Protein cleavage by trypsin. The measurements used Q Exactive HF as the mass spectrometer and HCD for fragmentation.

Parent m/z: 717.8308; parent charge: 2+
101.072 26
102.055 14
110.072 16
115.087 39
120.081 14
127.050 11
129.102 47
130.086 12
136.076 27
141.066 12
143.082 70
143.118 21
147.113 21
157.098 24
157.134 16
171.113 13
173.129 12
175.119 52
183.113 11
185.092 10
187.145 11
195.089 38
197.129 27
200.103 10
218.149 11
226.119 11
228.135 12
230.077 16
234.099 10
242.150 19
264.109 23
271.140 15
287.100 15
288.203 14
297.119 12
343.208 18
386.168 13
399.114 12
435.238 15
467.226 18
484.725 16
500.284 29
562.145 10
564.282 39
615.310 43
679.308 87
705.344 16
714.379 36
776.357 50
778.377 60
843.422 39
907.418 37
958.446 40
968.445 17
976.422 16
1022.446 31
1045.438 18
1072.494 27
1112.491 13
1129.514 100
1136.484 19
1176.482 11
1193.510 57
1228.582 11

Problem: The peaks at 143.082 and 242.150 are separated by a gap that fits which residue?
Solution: Difference 99.068, in line with valine (V) (residue mass 99.068).

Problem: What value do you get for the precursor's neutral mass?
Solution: 1433.647 Da [(m/z − 1.00728) × 2].

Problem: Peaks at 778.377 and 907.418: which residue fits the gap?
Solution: Gap: 129.041 | Match: glutamate (E) | Residue mass: 129.043

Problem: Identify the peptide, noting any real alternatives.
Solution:
#1 AAVGNDEVDEM[+15.9949]LR: near certain, 99%

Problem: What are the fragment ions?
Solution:
- 102.055: imm E
- 115.087: a2
- 143.082: b2
- 175.119: y1
- 228.135: AVG internal
- 242.150: b3
- 271.140: VGN internal
- 287.100: GND internal
- 288.203: y2
- 386.168: VGND internal
- 435.238: y3
- 500.284: y4-CH4SO
- 564.282: y4
- 615.310: y5-CH4SO
- 679.308: y5
- 714.379: y6-CH4SO
- 778.377: y6
- 843.422: y7-CH4SO
- 907.418: y7
- 958.446: y8-CH4SO
- 1022.446: y8
- 1072.494: y9-CH4SO
- 1129.514: y10-CH4SO
- 1136.484: y9
- 1176.482: y10-NH3
- 1193.510: y10
- 1228.582: y11-CH4SO

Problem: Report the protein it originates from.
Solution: Defective chorion protein, FC125 isoform (dec, P18169), residues 925 to 937; the same sequence is also encoded elsewhere (other genes: 1).

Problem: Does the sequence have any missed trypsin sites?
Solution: Zero missed sites.

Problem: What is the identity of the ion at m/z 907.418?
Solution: The peak at m/z 907.418 is assigned to y7, which represents the last 7 residues (EVDEMLR), charge 1+.